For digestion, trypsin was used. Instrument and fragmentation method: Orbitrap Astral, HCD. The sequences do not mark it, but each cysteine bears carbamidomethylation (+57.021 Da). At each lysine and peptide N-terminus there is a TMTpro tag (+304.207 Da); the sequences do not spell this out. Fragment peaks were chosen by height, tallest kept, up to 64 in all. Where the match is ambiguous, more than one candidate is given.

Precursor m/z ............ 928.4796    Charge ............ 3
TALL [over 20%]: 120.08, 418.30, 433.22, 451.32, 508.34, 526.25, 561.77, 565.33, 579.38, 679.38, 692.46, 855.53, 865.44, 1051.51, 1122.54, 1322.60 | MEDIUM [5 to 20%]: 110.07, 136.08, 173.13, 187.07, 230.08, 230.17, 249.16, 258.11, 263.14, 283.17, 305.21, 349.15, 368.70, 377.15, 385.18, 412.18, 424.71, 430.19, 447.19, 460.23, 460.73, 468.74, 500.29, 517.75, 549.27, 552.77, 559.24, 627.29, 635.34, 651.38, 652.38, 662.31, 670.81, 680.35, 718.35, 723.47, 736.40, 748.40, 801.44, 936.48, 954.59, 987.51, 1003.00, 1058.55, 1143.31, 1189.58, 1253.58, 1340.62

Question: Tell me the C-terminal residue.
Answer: It is lysine (K).

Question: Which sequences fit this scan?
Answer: IM[Oxidation]NGEADAMSLDGGFVYIAGK - 99%

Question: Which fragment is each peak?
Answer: 451.32 [y1 +K] | 508.34 [y2 +G] | 579.38 [y3 +A] | 692.46 [y4 +I] | 855.53 [y5 +Y] | 954.59 [y6 +V] | 418.30 [b1 +I] | 565.33 [b2 +M[Oxidation]] | 679.38 [b3 +N] | 736.40 [b4 +G] | 865.44 [b5 +E] | 936.48 [b6 +A] | 1051.51 [b7 +D] | 1122.54 [b8 +A] | 1253.58 [b9 +M] | 1340.62 [b10 +S] | 801.44 [b5-64] | 987.51 [b7-64] | 1058.55 [b8-64] | 1189.58 [b9-64] | 1322.60 [b10-18] | 651.38 [a3] | 187.07 [int. GE] | 230.08 [int. DGG] | 258.11 [int. GEA] | 263.14 [int. VY] | 377.15 [int. DGGF] | 447.19 [int. MSLD] | 120.08 [imm(F)] | 136.08 [imm(Y)] | 305.21 [intact tag]

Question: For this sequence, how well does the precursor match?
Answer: The error is +0.1 ppm relative to the theoretical m/z of 928.4795.

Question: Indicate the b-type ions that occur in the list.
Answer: b1, b2, b3, b4, b5, b6, b7, b8, b9 and b10.

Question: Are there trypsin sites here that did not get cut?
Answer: None present.